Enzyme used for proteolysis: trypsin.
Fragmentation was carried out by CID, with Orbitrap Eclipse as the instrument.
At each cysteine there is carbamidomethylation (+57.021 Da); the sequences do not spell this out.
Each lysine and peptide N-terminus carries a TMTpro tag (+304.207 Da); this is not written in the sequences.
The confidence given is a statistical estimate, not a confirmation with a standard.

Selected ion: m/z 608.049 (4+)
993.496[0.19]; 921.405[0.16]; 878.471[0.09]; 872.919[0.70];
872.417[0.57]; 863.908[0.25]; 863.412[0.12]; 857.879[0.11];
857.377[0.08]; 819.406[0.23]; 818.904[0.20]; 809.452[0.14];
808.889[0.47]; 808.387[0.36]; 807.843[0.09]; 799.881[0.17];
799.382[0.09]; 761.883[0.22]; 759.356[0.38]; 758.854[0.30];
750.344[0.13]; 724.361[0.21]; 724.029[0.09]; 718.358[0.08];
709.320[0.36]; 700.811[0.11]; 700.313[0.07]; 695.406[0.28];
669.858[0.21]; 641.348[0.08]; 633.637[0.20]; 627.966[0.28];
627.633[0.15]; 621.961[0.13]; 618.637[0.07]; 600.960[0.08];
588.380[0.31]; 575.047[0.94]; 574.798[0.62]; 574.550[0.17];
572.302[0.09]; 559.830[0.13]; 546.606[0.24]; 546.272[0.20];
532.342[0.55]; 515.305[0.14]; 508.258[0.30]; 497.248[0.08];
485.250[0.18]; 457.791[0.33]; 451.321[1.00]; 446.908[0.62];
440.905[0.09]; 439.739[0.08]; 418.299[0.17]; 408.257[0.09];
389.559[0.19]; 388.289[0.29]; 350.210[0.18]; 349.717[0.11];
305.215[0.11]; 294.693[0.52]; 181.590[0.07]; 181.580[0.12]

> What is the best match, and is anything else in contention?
{"INYNS[Phospho]DGDHDVVQHK": "99%"}

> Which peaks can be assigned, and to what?
y2++ (294.693), intact tag (305.215), y3-NH3++ (350.210), y7+++ (389.559), y4++ (408.257), b1+ (418.299), y9+++ (446.908), y1+ (451.321), y5++ (457.791), y10+++ (485.250), y6++ (515.305), b2+ (532.342), y2+ (588.380), y8++ (641.348), y9++ (669.858), b3+ (695.406), b10-H3PO4++ (709.320), b11-H3PO4++ (758.854), b11-H3PO4++ isotope (759.356), y11-H3PO4++ (761.883), b11++ (807.843), b12-H3PO4++ (808.387), b12-H3PO4++ isotope (808.889), b4+ (809.452), y12-H3PO4++ (818.904), y12-H3PO4++ isotope (819.406), b12++ (857.377), b12++ isotope (857.879), b13-H3PO4++ (872.417), b13-H3PO4++ isotope (872.919), b5-H3PO4+ (878.471), b13++ (921.405), b6-H3PO4+ (993.496)

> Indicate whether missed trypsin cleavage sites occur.
There are none.

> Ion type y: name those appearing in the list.
y1, y2, y4, y5, y6, y7, y8, y9 and y10.

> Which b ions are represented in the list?
b1, b2, b3, b4, b11, b12 and b13.